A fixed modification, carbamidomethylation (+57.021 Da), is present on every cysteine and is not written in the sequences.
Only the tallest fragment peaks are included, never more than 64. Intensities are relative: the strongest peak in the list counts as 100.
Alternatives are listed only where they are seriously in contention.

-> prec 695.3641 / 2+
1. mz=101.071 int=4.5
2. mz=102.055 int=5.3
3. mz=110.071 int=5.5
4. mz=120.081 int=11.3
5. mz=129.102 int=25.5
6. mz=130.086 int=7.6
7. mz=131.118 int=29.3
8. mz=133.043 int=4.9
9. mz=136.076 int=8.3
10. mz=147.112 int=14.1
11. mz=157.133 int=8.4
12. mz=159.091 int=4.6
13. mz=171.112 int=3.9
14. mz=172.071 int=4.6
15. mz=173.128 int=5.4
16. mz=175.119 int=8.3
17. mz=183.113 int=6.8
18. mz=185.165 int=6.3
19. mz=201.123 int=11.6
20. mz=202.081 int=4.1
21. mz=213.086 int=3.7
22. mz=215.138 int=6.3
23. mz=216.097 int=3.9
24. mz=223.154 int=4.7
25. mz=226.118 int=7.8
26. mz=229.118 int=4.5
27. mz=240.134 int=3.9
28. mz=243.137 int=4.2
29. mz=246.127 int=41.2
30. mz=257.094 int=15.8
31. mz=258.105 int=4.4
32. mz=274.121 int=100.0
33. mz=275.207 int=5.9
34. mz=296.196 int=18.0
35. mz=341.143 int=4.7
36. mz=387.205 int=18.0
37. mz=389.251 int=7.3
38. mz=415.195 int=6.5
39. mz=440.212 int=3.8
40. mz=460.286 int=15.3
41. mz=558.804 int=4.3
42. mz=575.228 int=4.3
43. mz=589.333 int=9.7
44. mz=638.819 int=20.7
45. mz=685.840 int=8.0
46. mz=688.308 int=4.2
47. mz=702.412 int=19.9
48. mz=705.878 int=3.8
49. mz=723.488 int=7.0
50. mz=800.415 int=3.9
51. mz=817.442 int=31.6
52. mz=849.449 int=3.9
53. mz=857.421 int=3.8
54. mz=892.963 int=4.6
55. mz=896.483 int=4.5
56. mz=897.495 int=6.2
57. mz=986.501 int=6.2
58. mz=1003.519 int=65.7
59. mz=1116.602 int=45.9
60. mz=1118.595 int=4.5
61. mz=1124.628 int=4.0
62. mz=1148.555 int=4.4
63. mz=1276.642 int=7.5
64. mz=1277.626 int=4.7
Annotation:
y1 +K 147.112
y2 +K 275.207
y3 +N 389.251
y4 +A 460.286
y5 +E 589.333
y6 +L 702.412
y7 +D 817.442
y8 +W 1003.519
y9 +I 1116.602
y9++ 558.804
y10 +C 1276.642
y10++ 638.819
b2 +IC 274.121
b3 +I 387.205
b5 +WD 688.308
y1-H2O 129.102
y1-NH3 130.086
y7-NH3 800.415
y8-NH3 986.501
a2 246.127
internal DL-CO 201.123
internal DL 229.118
internal IWD 415.195
internal CIWD 575.228
imm. E 102.055
imm. C(cam) 133.043
imm. W 159.091
Potential peptides:
#1 ICIWDLEANKK | high, 99%
PTMs: only the fixed ones | Calculated monoisotopic mass: 1388.7122 Da | Error: +1.0 ppm | Cleavages seen: 10 of 10 | Source protein: Guanine nucleotide-binding protein subunit beta-2 (100117548, A0A7M7G6Y5) | Position in protein: 172-182 | Protein's organism: Nasonia vitripennis | Order taken from the database: none

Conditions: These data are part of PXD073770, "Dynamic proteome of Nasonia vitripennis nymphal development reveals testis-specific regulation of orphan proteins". The biological material was derived from Nasonia vitripennis. The proteins were cleaved with trypsin. Acquisition was done on Q Exactive HF.